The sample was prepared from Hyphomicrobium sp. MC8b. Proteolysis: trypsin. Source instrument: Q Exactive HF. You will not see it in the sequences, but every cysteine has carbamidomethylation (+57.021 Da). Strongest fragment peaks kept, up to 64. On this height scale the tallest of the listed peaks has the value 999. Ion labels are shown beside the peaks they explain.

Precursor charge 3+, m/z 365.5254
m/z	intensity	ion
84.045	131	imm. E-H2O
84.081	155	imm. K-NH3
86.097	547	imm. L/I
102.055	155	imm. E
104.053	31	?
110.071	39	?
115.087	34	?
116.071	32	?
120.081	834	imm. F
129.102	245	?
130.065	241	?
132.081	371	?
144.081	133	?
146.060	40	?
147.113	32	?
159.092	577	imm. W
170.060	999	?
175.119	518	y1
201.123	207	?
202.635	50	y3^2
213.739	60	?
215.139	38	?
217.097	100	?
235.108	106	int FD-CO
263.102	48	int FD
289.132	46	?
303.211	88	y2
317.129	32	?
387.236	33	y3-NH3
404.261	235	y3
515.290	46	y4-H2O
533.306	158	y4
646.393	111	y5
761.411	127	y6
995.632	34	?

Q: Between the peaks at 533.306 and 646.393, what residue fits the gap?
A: The gap is 113.087, which matches leucine or isoleucine (L/I), residue mass 113.084.

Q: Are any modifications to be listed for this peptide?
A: Nope.

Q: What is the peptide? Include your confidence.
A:
1. WFDLETKR - very high